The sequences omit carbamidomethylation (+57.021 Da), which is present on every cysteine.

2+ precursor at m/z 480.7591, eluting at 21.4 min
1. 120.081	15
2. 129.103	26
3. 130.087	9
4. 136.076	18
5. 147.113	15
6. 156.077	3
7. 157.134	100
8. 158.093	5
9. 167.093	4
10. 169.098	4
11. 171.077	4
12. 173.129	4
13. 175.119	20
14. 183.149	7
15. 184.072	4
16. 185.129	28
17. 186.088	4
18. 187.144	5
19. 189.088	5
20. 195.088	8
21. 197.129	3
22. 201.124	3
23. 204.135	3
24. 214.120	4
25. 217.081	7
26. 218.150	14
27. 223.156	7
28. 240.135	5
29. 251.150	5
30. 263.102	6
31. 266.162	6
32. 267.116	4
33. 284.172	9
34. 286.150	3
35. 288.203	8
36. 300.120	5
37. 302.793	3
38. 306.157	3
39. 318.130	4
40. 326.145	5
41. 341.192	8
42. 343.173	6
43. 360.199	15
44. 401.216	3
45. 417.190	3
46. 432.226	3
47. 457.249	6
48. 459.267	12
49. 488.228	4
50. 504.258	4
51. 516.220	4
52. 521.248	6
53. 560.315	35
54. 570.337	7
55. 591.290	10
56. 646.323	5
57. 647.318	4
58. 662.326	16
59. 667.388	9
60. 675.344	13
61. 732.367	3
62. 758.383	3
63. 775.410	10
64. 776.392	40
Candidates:
- AITDTVGQR | 99%
Modifications: none; Elemental formula: C39H69N13O15; Theoretical neutral mass: 959.5036 Da; Matched intensity: 50%; Cleavages seen: 6 of 8; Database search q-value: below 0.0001; Species: Proteus mirabilis; Neutral mass: 959.504 Da; Order not fixed by the main ion series: A1-I2, G7-Q8
Peak identities: 157.134 is a2 | 776.392 is y7 | 560.315 is y5 | 185.129 is b2 | 175.119 is y1 | 360.199 is y3 | 675.344 is y6 | 459.267 is y4 | 217.081 is TD internal | 343.173 is y3-NH3 | 300.120 is TDT-H2O internal | 158.093 is y1-NH3 | 189.088 is TD-CO internal | 173.129 is TV-CO internal | 186.088 is GQ internal | 318.130 is TDT internal | 758.383 is y7-H2O | 286.150 is y2-NH3 | 201.124 is TV internal
Probably mixed in: AIIASYGHK [z=2] - 147.113 is y1 | 284.172 is y2 | 341.192 is y3 | 504.258 is y4 | 591.290 is y5 | 662.326 is y6 | 775.410 is y7

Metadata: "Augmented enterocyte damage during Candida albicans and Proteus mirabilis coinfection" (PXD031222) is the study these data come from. Organisms in this study: Candida albicans and Proteus mirabilis HI4320. Conditions of this sample: strain: HI4320; medium: KBM cell culture medium; treatment: none (unconditioned medium); time: 5 h. Enzyme: trypsin. The instrument was Q Exactive HF.